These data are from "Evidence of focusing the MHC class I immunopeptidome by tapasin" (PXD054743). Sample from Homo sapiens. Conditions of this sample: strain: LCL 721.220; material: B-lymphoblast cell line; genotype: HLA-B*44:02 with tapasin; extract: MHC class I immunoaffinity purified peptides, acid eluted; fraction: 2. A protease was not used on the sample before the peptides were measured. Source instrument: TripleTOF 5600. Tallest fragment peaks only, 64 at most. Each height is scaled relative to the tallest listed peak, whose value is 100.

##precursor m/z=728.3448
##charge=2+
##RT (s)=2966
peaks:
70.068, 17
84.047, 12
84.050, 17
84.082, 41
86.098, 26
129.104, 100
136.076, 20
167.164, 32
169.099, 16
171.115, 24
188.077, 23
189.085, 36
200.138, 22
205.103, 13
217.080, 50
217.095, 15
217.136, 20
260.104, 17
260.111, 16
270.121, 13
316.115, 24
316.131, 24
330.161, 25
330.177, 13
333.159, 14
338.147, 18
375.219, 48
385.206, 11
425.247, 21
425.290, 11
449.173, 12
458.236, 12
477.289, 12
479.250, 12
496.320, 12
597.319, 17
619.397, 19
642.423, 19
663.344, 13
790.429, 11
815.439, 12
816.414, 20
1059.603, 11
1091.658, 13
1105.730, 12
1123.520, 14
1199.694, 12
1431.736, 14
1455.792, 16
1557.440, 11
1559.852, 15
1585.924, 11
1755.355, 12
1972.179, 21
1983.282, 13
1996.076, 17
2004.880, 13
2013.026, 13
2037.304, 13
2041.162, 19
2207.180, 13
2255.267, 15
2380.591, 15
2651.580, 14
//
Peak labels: 333.159 -> y2, 217.080 -> b2, 330.161 -> b3, 816.414 -> b7, 316.131 -> y2-NH3, 189.085 -> a2, 84.082 -> Imm-K-NH3, 86.098 -> Imm-L/I, 136.076 -> Imm-Y
Possible peptides: {"SELMQKVSGYQW": 0.55}
Precursor neutral mass: 1454.675 Da